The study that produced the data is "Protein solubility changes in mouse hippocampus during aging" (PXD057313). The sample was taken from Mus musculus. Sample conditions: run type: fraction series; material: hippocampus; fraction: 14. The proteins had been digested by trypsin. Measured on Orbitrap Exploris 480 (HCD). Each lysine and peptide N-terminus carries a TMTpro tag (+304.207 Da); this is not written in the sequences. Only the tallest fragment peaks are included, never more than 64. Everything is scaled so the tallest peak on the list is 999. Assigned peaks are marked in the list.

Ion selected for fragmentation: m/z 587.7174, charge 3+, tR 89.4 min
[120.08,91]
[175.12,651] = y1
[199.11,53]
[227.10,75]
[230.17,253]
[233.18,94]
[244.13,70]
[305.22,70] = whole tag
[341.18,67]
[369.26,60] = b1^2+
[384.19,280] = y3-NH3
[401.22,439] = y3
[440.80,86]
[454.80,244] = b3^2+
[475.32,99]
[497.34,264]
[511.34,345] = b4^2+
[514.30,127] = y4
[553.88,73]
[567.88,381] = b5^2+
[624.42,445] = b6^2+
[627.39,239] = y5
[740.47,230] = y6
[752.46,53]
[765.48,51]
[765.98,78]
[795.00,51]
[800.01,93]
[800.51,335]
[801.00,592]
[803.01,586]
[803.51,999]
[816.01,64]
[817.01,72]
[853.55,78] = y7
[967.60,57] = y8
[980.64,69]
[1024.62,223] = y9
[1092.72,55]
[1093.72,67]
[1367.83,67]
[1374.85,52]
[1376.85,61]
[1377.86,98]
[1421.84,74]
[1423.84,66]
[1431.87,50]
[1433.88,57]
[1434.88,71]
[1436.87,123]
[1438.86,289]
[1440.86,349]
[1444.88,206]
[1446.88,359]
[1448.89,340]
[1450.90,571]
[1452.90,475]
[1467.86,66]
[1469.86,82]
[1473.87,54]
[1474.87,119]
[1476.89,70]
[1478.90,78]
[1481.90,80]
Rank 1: KGNIILIPER
Posterior probability: 0.99
Other candidates: -
Modified residues: only the fixed ones | Precursor error: +7.6 ppm | Bond coverage: 8 of 9 | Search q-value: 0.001 | Species: Mus musculus